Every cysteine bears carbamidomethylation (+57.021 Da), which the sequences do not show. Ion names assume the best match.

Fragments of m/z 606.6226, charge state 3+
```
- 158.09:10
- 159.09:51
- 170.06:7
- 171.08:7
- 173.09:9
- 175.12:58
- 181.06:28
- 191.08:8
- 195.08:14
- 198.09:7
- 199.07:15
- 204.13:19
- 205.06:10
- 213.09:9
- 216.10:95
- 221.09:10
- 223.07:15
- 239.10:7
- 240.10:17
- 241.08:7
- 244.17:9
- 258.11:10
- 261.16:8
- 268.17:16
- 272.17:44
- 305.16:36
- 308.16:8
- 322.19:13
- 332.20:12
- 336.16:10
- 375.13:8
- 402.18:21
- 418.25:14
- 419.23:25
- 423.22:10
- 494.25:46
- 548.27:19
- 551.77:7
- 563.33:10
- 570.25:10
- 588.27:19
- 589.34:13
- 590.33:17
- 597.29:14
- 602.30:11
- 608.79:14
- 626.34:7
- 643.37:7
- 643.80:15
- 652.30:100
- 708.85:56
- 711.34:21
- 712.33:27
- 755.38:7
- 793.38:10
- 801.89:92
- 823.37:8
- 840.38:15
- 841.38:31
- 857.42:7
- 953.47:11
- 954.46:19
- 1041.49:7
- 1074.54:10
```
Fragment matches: 175.12 (y1 +R), 272.17 (y2 +P), 643.37 (y6), 322.19 (y6++), 494.25 (y9++ +NTE), 551.77 (y10++ +D), 608.79 (y11++ +N), 652.30 (y12++ +S), 708.85 (y13++ +I), 801.89 (y14++ +W), 216.10 (b2 +SQ), 402.18 (b3 +W), 602.30 (b5 +IS), 158.09 (y1-NH3), 626.34 (y6-NH3), 755.38 (y7-NH3), 643.80 (y12-NH3++), 793.38 (y14-NH3++), 198.09 (b2-H2O), 199.07 (b2-NH3), 159.09 (W immonium)
Best match: SQWISNDNTEGSARPR
Assignment confidence: 0.99
Modified residues: none | Calculated monoisotopic mass: 1816.8452 Da | Explained intensity: 54% | Bond coverage: 9 of 15 | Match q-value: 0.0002 | Precursor neutral mass: 1816.846 Da

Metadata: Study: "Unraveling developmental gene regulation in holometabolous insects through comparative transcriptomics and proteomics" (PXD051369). Species of origin: Bombyx mori. Sample details: material: whole animal; time: egg, freshly laid (white); stage: egg. enzyme=trypsin. Setup: Orbitrap Exploris 480, HCD.